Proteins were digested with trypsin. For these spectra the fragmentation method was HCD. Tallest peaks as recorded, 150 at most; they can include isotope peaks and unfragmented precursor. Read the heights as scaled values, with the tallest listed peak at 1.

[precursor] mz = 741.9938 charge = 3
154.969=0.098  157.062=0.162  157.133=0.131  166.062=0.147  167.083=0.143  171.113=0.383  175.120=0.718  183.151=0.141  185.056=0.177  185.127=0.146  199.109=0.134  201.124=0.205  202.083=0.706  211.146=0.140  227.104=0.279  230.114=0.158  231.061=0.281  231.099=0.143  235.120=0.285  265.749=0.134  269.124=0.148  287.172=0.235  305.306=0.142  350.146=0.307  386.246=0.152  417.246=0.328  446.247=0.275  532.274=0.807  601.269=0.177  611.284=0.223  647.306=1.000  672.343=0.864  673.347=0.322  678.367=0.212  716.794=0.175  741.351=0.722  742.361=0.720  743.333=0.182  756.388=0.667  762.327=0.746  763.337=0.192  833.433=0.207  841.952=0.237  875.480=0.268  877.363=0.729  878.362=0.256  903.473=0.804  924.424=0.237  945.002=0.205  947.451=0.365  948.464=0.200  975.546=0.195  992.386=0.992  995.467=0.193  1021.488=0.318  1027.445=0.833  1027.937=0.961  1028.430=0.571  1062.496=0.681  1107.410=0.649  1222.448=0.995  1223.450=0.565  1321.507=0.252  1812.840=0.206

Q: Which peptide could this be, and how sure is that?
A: AVNSLRDFVDDDDDDDLER
Confidence: firm

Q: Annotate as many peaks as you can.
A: 175.120 -> y(1) | 417.246 -> y(3) | 532.274 -> y(4) | 647.306 -> y(5) | 762.327 -> y(6) | 877.363 -> y(7) | 992.386 -> y(8) | 1107.410 -> y(9) | 1222.448 -> y(10) | 1321.507 -> y(11) | 1027.445 -> y(17)^2 | 171.113 -> b(2) | 903.473 -> b(8) | 875.480 -> a(8) | 201.124 -> int(SL) | 202.083 -> int(NS) | 231.061 -> int(DD) | 763.337 -> y(6) iso1 | 878.362 -> y(7) iso1 | 1223.450 -> y(10) iso1

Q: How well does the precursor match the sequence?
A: Calc. m/z 741.9927, error +1.4 ppm.

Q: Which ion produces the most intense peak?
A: m/z 647.306 is assigned as y(5), that is, the last 5 residues (DDLER), charge 1+.

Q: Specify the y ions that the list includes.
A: y1, y3, y4, y5, y6, y7, y8, y9, y10, y11 and y17.

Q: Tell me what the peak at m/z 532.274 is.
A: It is y(4) at m/z 532.274: the last 4 residues (DLER), charge 1+.